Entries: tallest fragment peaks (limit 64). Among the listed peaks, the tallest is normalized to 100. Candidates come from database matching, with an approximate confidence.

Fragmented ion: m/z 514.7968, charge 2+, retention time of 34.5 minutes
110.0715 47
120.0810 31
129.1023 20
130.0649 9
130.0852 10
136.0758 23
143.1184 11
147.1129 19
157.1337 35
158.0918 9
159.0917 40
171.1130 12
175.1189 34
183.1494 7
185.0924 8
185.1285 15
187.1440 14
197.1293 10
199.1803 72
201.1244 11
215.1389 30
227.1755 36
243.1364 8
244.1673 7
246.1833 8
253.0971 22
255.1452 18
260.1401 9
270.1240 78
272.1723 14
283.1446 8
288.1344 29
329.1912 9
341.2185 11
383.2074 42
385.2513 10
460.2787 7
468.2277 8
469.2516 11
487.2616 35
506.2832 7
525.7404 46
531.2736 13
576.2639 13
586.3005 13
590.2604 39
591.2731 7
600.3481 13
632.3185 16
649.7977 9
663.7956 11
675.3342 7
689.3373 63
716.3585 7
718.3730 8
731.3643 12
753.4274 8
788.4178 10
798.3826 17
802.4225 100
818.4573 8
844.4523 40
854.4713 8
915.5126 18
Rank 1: ILIGSC[Carbamidomethyl]LPR (99%)
Formula: C45H81N13O12S
Calculated mass: 1027.5848 Da
Share of listed intensity explained: 30%
Bonds covered: 7 of 8
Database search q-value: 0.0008
From protein: protein-arginine deiminase (PADI1, A0AAA9S4I8)
Protein's organism: Bos taurus
Order taken from the database: S5-C6
Peak assignments: 175.1189: y1+, 272.1723: y2+, 385.2513: y3+, 632.3185: y5+, 689.3373: y6+, 802.4225: y7+, 915.5126: y8+, 227.1755: b2+, 854.4713: b8+, 158.0918: y1-NH3+, 255.1452: y2-NH3+, 199.1803: a2+, 506.2832: precursor-NH3++

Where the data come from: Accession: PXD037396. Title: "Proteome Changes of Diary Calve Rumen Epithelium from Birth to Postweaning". This one is from Bos taurus. Conditions of this sample: strain: Holstein; material: rumen epithelium. Peptides were generated by digestion with trypsin. Precursors were fragmented using HCD; instrument: Q Exactive HF.